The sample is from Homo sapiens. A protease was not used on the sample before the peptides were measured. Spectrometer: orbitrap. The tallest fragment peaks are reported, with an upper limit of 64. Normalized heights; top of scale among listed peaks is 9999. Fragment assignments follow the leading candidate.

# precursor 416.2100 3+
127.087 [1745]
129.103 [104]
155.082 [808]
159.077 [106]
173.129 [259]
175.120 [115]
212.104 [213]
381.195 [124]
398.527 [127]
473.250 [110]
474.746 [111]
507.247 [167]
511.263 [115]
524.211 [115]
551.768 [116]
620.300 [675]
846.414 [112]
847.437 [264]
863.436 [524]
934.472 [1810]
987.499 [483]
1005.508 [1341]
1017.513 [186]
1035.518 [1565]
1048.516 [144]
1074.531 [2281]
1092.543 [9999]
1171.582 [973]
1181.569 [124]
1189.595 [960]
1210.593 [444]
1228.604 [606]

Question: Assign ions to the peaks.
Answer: y6 620.30 | y8 +SR 863.44 | y9 +A 934.47 | y10 +T 1035.52 | y11 +G 1092.54 | y12 +P 1189.60 | b2 +GP 155.08 | b3 +G 212.10 | y8-17 846.41 | y10-18 1017.51 | y11-18 1074.53 | y12-18 1171.58 | a2 127.09 | internal GT 159.08

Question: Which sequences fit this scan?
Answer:
  GPGTASRPSSSRS, probability 99%

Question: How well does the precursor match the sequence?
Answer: Calculated m/z: 416.2093; error: +1.6 ppm.

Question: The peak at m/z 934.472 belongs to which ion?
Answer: The peak at m/z 934.472 is assigned to y9, which represents the last 9 residues (ASRPSSSRS), charge 1+.

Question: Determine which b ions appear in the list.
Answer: b2 and b3.